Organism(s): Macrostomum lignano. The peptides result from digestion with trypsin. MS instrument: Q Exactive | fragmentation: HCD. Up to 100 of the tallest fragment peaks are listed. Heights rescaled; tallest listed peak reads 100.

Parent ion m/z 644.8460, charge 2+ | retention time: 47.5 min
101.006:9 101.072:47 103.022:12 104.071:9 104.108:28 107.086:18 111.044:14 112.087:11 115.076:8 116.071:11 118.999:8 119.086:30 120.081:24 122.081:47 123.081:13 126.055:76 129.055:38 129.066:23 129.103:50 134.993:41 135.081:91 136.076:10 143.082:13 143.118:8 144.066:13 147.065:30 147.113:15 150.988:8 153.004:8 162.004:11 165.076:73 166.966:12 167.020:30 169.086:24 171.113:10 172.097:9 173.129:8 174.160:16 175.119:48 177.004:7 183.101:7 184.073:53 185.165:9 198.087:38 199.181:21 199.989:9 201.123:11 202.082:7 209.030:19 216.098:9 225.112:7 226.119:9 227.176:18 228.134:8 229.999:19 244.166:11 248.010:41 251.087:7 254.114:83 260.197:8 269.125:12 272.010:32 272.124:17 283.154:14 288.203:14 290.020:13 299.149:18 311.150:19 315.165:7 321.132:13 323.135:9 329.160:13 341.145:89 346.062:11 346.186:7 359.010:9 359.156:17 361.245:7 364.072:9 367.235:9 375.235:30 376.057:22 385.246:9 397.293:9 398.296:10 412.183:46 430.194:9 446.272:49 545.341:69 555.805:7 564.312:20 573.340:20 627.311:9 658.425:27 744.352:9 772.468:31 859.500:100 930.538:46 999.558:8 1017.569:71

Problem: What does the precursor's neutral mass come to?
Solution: Mass (neutral) 1287.677 Da, computed as (m/z − 1.00728) × 2.

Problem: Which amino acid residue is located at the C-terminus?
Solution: R, that is, arginine.

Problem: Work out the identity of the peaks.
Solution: y1 +R = 175.119, y2 +L = 288.203, y3 +S = 375.235, y4 +A = 446.272, y5 +V = 545.341, y6 +I = 658.425, y7 +N = 772.468, y8 +S = 859.500, y9 +A = 930.538, y10 +S = 1017.569, b1 +(+42.01)-T = 144.066, b2 +Q = 272.124, b3 +S = 359.156, b4 +A = 430.194, b7 +SNI = 744.352, y10-H2O = 999.558, y11-H2O 2+ = 564.312, b2-H2O = 254.114, b3-H2O = 341.145, b4-H2O = 412.183, a1 = 116.071, internal SNI = 315.165, imm Q = 101.072, imm R-NH3 = 112.087

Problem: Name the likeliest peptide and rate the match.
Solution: (+42.01)-TQSASNIVASLR
Probability correct: 0.99

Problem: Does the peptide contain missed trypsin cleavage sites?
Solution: It has none.

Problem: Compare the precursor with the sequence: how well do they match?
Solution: Using the theoretical m/z of 644.8464, one obtains an error of -0.6 ppm.

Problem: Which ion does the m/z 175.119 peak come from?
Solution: Peak at m/z 175.119, assigned y1: the last residue (R), charge 1+.